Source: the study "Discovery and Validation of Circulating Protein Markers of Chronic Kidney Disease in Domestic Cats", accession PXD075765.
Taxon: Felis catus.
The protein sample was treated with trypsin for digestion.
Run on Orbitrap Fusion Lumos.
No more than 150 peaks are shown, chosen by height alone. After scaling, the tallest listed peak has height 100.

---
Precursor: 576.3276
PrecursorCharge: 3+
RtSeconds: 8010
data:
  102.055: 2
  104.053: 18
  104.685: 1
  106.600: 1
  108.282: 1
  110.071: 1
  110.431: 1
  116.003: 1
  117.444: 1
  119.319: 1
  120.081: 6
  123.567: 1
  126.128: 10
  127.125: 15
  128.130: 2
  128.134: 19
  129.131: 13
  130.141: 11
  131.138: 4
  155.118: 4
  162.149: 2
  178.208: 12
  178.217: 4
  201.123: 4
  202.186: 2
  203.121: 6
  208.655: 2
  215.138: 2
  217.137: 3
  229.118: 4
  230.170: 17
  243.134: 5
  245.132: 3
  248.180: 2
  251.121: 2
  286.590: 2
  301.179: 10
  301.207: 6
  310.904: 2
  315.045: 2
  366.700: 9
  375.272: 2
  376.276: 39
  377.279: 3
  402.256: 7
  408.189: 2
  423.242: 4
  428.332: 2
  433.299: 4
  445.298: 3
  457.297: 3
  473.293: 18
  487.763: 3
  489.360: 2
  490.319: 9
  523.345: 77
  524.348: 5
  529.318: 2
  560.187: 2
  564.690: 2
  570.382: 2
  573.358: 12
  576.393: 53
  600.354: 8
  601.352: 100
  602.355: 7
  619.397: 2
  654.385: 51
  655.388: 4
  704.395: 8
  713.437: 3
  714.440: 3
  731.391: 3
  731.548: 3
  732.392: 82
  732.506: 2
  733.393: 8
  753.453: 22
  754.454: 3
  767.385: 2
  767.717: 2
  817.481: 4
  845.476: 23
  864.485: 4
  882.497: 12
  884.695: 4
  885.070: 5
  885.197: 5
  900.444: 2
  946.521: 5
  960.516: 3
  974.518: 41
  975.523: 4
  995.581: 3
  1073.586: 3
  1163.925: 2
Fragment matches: 102.055: E immonium | 104.053: M immonium | 120.081: F immonium | 126.128: reporter ion | 127.125: reporter ion | 128.130: reporter ion | 128.134: reporter ion | 129.131: reporter ion | 130.141: reporter ion | 131.138: reporter ion | 201.123: int(EV-CO) | 215.138: int(LE-CO) | 217.137: int(ML-CO) | 229.118: int(EV) | 230.170: whole tag | 243.134: int(LE) | 245.132: int(ML) | 301.207: b1+ | 376.276: y1+ | 377.279: y1+ isotope | 402.256: b2+ | 445.298: a3+ | 473.293: b3+ | 523.345: y2+ | 524.348: y2+ isotope | 573.358: a4+ | 601.352: b4+ | 602.355: b4+ isotope | 654.385: y3+ | 655.388: y3+ isotope | 704.395: a5+ | 732.392: b5+ | 733.393: b5+ isotope | 753.453: y4+ | 754.454: y4+ isotope | 817.481: a6+ | 845.476: b6+ | 864.485: y5-H2O+ | 882.497: y5+ | 946.521: a7+ | 974.518: b7+ | 975.523: b7+ isotope | 995.581: y6+ | 1073.586: b8+
Possible sequences: {"(tmt)-ATAQMLEVMFK(tmt)": "99%"}
PTMs: a TMT 6/10/11-plex tag on the N-terminus and a TMT 6/10/11-plex tag on K11 | Chemical formula: C72[13C]8H133N15[15N]2O20S2 | Calculated mass: 1725.9563 Da | Mass error: +2.7 ppm | Intensity explained: 77% | Backbone bonds with an ion: 10 of 10 | Protein: Lipopolysaccharide-binding protein (LBP, A0ABI8A2Q5) | Location: 238-248 | Protein's organism: Felis catus | Measured neutral mass: 1725.961 Da